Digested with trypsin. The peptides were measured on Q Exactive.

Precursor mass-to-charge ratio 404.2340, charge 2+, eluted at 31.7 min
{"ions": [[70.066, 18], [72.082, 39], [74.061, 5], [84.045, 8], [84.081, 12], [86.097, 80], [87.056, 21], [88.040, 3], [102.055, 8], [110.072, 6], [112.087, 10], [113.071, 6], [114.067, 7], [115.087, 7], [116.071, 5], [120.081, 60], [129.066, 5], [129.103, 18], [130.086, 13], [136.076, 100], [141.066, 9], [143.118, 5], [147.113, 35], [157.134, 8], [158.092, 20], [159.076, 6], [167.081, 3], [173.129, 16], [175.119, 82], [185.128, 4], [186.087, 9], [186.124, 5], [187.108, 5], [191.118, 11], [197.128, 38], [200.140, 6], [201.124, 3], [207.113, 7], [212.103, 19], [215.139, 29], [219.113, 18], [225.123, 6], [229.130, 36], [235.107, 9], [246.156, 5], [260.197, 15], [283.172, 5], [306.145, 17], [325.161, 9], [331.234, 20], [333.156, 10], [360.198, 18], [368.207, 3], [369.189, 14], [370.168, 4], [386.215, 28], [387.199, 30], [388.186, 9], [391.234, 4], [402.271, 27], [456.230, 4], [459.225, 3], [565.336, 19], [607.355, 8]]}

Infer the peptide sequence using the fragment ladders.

The neutral mass of the precursor (m/z 404.2340, 2+) is 806.453 Da.

With water plus a proton (19.018) as the starting point, the y ladder from the C-terminus reads:
y1 147.113: +128.095 = K
y2 260.197: +113.084 = L/I
y3 331.234: +71.037 = A
y4 402.271: +71.037 = A
y5 565.336: +163.065 = Y
From the final y ion to the whole peptide (MH+): 242.12 = a gap (could be E + L/I, or K + N, in either order)

Together the steps give [242.12 Da]YAALK, with each open stretch written as its mass. Mass does not tell L from I, so L stands for either.

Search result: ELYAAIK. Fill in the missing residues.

EL weighs 242.127, for the gap of 242.12.
Its calculated mass is 806.454 Da, and the precursor gives 806.453.

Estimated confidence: 0.99
What each peak is:
ion	m/z
E-H2O immonium	84.05
K-NH3 immonium	84.08
L/I immonium	86.10
a1	102.06
y1-H2O	129.10
y1-NH3	130.09
Y immonium	136.08
y1	147.11
a2	215.14
b2-H2O	225.12
y2	260.20
y5++	283.17
internal YAA	306.15
y3	331.23
b3-H2O	388.19
y4	402.27
b4-H2O	459.23
y5	565.34